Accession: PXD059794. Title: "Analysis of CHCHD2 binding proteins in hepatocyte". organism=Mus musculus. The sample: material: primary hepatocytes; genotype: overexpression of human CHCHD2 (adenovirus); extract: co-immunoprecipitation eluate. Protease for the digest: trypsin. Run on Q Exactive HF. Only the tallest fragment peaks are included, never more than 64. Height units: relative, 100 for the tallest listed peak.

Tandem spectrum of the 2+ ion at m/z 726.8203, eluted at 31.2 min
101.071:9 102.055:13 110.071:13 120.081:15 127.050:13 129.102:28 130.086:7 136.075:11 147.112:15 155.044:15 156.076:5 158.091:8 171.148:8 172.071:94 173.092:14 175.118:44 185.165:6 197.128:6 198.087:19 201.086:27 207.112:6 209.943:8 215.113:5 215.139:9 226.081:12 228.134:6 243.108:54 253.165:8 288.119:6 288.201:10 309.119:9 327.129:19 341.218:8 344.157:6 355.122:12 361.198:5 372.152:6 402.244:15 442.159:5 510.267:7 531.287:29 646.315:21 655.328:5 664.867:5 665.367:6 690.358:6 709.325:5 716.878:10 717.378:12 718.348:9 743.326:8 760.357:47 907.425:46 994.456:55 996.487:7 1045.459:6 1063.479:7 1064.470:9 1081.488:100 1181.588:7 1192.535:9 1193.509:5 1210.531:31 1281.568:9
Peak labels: 102.055 imm E, 120.081 imm F, 155.044 b2-NH3, 158.091 y1-NH3, 172.071 b2, 173.092 internal AE-CO, 175.118 y1, 201.086 internal AE, 215.113 a3, 226.081 b3-NH3, 228.134 internal NL, 243.108 b3, 288.119 internal AES, 288.201 y2, 344.157 a4, 355.122 b4-NH3, 372.152 b4, 402.244 y3, 442.159 b5-NH3, 531.287 y4, 646.315 y5, 743.326 y6-NH3, 760.357 y6, 907.425 y7, 994.456 y8, 1063.479 y9-H2O, 1064.470 y9-NH3, 1081.488 y9, 1193.509 y10-NH3, 1210.531 y10, 1281.568 y11
Best match: GNAESSFNDENLR 0.99
Chemical formula: C58H89N19O25 | Calculated monoisotopic mass: 1451.6277 Da | Mass error: -1.1 ppm | Explained intensity: 71% | Bonds covered: 11 of 12 | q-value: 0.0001 | Source protein: Cytochrome P450 2D10 (Cyp2d10, P24456) | Species: Mus musculus | Precursor neutral mass: 1451.626 Da | Order taken from the database: G1-N2